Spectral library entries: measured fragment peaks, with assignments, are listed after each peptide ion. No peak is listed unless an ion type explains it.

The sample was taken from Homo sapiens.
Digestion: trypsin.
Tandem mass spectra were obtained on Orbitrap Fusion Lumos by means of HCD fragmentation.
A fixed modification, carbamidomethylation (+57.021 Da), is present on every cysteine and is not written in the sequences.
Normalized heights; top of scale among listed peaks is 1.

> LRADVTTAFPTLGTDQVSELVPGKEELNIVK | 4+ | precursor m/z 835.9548
(975.5260 1.00) = b9
(828.4578 0.94) = b8
(1126.6458 0.90) = y10
(1184.1453 0.63) = y22++ isotope
(120.0806 0.48) = Imm-F
(1028.5519 0.47) = y19++ isotope
(1183.6437 0.35) = y22++
(789.7667 0.32) = y22+++ isotope
(1028.0520 0.32) = y19++
(563.8268 0.25) = y10++
(947.5310 0.24) = a9
(405.7269 0.20) = b8-H2O++
(789.4323 0.19) = y22+++
(757.4218 0.16) = b7
(1174.6351 0.15) = y22-H2O++
(1135.6190 0.15) = y21++ isotope
(1084.5947 0.13) = y20++
(800.4627 0.13) = a8
(739.4103 0.12) = b7-H2O
(1225.7164 0.11) = y11
(1240.6437 0.10) = b24-NH3++
(1000.0430 0.10) = y18++ isotope
(199.1074 0.10) = int. PT
(1554.8740 0.10) = y14
(181.0969 0.10) = int. PT-H2O
(1155.6124 0.10) = b11-H2O
(171.1125 0.08) = int. LG
(1135.1182 0.08) = y21++
(414.7322 0.07) = b8++
(246.1810 0.07) = y2
(1019.5479 0.06) = y19-NH3++
(1173.6260 0.06) = b11
(999.5403 0.06) = y18++
(147.1126 0.06) = y1
(1339.8021 0.05) = y12 isotope
(1338.7993 0.05) = y12
(810.4473 0.05) = b8-H2O
(456.2563 0.05) = b4
(555.3232 0.05) = b5
ID confidence: high, 99%

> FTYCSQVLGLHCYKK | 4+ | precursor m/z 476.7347
(509.7782 1.00) = y8++
(147.1123 0.76) = y1
(453.2361 0.64) = y7++
(129.1018 0.62) = y1-H2O
(120.0804 0.57) = Imm-F
(614.8289 0.47) = y10-NH3++
(559.3117 0.42) = y9++
(905.4646 0.38) = y7
(136.0753 0.36) = Imm-Y
(133.0426 0.30) = Imm-C(cam)
(110.0708 0.29) = Imm-H
(130.0859 0.24) = y1-NH3
(735.3595 0.24) = y5
(598.3015 0.22) = y4
(394.1750 0.20) = b3-H2O
(368.1830 0.20) = y5++
(249.1228 0.18) = b2
ID confidence: high, 99%